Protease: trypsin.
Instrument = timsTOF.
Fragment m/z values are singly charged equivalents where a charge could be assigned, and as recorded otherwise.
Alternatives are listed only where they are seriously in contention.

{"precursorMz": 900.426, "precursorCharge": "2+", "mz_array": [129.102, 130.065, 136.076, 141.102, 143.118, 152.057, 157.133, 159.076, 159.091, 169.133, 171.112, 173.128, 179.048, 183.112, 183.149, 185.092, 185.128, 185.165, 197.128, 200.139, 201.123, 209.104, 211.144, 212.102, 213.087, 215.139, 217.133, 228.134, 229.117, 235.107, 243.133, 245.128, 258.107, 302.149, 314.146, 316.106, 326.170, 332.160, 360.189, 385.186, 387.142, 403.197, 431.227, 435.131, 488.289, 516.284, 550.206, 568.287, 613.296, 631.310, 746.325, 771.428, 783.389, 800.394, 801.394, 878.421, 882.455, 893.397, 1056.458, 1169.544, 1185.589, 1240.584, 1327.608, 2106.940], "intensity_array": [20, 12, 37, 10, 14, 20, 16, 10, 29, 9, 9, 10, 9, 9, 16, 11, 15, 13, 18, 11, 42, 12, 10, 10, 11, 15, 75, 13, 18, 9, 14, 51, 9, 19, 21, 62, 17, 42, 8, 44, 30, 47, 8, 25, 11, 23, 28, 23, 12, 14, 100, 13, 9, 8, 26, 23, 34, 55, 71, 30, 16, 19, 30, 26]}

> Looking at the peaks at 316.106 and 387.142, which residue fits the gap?
They sit 71.036 apart, and that matches alanine (A) (residue mass 71.037).

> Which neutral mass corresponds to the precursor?
(m/z − 1.00728) × 2 = 1798.837 Da.

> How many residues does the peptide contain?
15 amino acid residues.

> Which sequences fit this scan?
DIPFSAIYFPVYAHC[Carbamidomethyl] [0.99]

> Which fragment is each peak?
imm(Y) at 136.076, y1 at 179.048, a2 at 201.123, b2 at 229.117, y2 at 316.106, b3 at 326.170, PFS internal at 332.160, PVY internal at 360.189, y3 at 387.142, PFSA internal at 403.197, PVYA internal at 431.227, PFSAI internal at 516.284, y4 at 550.206, PVYAH internal at 568.287, b6-18 at 613.296, b6 at 631.310, y6 at 746.325, y7 at 893.397, y8 at 1056.458, y9 at 1169.544, y10 at 1240.584, y11 at 1327.608

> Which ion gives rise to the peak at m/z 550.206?
At m/z 550.206: y4, corresponding to the last 4 residues (YAHC), charge 1+.